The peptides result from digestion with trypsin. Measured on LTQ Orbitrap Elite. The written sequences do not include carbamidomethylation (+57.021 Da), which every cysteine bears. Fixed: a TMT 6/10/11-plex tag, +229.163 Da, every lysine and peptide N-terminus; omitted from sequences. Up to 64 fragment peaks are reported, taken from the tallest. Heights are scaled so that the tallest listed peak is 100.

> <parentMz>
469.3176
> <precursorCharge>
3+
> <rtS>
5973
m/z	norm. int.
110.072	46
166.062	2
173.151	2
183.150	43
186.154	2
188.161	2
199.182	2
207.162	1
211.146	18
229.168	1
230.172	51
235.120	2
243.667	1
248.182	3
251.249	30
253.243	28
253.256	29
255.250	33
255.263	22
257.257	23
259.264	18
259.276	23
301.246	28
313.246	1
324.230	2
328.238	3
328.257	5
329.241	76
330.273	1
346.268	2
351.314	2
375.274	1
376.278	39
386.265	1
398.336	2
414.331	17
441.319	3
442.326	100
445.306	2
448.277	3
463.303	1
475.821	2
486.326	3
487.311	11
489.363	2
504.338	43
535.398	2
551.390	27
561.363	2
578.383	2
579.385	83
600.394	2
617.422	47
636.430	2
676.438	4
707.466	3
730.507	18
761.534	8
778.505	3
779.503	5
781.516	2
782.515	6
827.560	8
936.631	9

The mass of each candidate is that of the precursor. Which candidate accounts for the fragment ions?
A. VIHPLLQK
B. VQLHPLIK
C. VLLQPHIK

VIHPLLQK, candidate A. b and y ion matches: 9 for A, 3 for B and 4 for C.

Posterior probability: 0.99
Explained peaks:
- 376.278: y1
- 504.338: y2
- 617.422: y3
- 730.507: y4
- 827.560: y5
- 329.241: b1
- 442.326: b2
- 579.385: b3
- 676.438: b4
- 486.326: y2-H2O
- 487.311: y2-NH3
- 600.394: y3-NH3
- 386.265: b5-H2O^2+
- 301.246: a1
- 414.331: a2
- 551.390: a3
- 183.150: PL-CO internal
- 211.146: PL internal
- 235.120: HP internal
- 324.230: PLL internal
- 110.072: H immonium
- 230.172: cleaved tag